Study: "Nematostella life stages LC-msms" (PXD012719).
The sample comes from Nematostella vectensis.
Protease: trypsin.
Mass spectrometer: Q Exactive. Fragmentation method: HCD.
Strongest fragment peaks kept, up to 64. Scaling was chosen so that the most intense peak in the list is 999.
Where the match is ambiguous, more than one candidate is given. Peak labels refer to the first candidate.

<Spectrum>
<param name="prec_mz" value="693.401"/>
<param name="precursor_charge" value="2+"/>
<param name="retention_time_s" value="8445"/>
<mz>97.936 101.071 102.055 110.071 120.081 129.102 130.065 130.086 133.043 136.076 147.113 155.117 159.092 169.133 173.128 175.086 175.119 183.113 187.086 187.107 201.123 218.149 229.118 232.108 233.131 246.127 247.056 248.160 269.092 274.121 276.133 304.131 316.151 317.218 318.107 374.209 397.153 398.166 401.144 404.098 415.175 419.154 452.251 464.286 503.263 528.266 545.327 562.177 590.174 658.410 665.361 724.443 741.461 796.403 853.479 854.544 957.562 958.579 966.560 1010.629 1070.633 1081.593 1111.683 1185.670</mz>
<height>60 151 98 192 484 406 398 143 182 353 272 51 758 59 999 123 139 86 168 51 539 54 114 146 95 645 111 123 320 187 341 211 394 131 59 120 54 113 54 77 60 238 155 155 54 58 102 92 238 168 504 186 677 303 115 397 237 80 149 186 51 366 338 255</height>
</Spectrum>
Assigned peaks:
- 129.102: y_1-H2O
- 130.086: y_1-NH3
- 147.113: y_1
- 173.128: a_2
- 183.113: b_2-H2O
- 201.123: b_2
- 218.149: y_2
- 316.151: b_3
- 545.327: y_5
- 658.410: y_6
- 957.562: y_9
- 1070.633: y_10
- 1185.670: y_11
Proposed sequence: TVDIDAILDVIAK
How sure: confident
PTMs: none | Elemental formula: C62H108N14O21 | Calculated monoisotopic mass: 1384.7813 Da | Bond coverage: 7 of 12 | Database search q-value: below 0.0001 | Taxon: Nematostella vectensis | Order taken from the database: T1-V2, D5-I7, D9-I11